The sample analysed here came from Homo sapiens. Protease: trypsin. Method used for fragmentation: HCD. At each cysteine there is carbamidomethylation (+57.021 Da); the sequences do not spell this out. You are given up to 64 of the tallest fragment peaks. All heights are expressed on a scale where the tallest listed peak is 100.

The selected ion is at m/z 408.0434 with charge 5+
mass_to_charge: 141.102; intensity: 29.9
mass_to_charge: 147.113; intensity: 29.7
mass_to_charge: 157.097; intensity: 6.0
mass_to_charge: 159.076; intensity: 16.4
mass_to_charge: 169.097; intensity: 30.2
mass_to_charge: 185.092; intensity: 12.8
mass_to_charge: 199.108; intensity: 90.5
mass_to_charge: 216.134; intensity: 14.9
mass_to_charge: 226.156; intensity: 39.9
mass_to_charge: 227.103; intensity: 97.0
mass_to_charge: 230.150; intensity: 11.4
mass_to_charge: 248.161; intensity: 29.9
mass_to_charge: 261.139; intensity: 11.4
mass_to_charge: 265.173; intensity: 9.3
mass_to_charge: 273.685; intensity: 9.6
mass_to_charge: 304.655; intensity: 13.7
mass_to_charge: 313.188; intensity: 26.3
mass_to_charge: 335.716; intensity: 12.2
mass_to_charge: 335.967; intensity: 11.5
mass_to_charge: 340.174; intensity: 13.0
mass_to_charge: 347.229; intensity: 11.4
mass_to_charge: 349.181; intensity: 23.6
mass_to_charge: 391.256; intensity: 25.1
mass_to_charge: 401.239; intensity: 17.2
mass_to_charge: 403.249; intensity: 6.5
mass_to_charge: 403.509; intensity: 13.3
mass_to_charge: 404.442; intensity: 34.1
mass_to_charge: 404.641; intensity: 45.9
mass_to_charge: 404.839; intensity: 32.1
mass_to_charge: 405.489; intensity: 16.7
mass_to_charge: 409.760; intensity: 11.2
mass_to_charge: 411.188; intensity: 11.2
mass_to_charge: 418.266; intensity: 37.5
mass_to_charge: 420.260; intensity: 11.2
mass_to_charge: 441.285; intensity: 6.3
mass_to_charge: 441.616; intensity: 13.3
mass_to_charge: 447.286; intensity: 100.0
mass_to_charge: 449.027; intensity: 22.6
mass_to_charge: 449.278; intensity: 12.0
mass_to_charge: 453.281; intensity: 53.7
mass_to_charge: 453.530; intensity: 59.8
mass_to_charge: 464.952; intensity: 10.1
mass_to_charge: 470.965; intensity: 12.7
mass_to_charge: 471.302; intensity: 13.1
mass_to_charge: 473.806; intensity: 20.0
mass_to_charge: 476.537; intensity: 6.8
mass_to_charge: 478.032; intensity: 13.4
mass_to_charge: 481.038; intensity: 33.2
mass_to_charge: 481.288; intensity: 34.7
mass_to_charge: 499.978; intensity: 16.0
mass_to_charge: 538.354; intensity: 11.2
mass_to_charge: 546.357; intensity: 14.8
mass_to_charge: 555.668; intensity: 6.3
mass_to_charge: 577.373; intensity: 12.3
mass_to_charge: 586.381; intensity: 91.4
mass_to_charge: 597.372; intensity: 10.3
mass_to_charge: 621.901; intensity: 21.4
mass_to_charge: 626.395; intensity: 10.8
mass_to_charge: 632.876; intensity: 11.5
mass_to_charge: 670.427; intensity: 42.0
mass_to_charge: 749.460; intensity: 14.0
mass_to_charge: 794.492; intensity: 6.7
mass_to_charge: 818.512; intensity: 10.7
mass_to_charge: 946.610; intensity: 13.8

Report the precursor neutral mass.
2035.181 Da, which is the difference m/z − 1.00728 multiplied by 5.

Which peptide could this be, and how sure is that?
{"PEPSKSAPAPKKGSKKAVTK": "secure, 99%"}

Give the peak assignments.
141.10 internal AP-CO, 147.11 y1, 157.10 internal PS-CO, 159.08 internal SA, 169.10 internal AP, 185.09 internal PS, 199.11 a2, 216.13 internal SK, 226.16 internal PK, 227.10 b2, 230.15 y2-H2O, 248.16 y2, 261.14 b5-H2O++, 265.17 y5-NH3++, 273.69 y5++, 304.66 b6-H2O++, 313.19 internal PSK, 340.17 b7-H2O++, 347.23 y3, 349.18 b7++, 391.26 y11+++, 401.24 y4-NH3, 404.44 precursor-H2O^5, 404.64 precursor-NH3^5, 404.84 precursor-NH3^5 M+1, 409.76 y8++, 411.19 b4, 418.27 y4, 447.29 y13+++, 470.97 y14+++, 471.30 y14+++ M+1, 473.81 y9++, 499.98 y15+++, 546.36 y5, 577.37 y11-H2O++, 586.38 y11++, 621.90 y12++, 626.40 internal PKKGSK, 670.43 y13++, 749.46 y15++, 818.51 y8, 946.61 y9

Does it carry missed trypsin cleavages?
The enzyme failed to cut after K5, K11, K12, K15 and K16, giving a count of 5.